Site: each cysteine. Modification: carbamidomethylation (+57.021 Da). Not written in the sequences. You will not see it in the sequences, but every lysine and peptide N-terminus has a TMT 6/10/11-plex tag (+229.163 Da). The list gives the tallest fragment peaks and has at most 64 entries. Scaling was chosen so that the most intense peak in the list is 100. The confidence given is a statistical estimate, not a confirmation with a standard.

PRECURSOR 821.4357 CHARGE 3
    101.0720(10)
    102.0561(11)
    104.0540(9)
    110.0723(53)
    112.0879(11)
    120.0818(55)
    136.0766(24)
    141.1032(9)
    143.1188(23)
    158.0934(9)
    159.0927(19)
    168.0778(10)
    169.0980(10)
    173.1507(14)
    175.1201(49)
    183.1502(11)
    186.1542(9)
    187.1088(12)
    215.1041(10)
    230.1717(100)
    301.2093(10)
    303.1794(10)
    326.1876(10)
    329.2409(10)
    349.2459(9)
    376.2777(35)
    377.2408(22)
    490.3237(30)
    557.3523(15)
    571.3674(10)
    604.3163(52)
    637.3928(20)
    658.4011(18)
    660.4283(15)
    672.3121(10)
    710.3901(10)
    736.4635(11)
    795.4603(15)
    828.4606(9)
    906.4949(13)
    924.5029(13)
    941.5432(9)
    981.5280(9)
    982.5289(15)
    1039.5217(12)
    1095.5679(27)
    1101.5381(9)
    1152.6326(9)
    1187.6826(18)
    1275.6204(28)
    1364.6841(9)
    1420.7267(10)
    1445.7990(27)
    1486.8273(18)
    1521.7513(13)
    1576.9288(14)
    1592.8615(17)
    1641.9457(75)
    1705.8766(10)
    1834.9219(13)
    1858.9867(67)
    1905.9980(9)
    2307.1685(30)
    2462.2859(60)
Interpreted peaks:
* 175.12 = y1
* 828.46 = y8
* 941.54 = y9
* 1187.68 = y11
* 1858.99 = y16
* 301.21 = b1
* 604.32 = b4
* 1275.62 = b9
* 1521.75 = b11
* 1705.88 = b13
* 1834.92 = b14
* 158.09 = y1-NH3
* 2462.29 = p
* 102.06 = imm. E
* 112.09 = imm. R-NH3
* 120.08 = imm. F
* 159.09 = imm. W
* 230.17 = intact tag
Proposed peptides:
  ATSDVRDWDVFLAETIAPAR (0.90)
PTMs: only the fixed ones
Precursor mass error: +2.0 ppm
Share of listed intensity explained: 41%
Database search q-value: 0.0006
Precursor neutral mass: 2461.285 Da

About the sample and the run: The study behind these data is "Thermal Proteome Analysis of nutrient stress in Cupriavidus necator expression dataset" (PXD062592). Species: Cupriavidus necator H16. Sample details: strain: H16; material: cells. Proteins were proteolysed with trypsin. For these measurements the instrument was Q Exactive. Where isotope peaks gave a fragment's charge, it was converted to its singly charged m/z.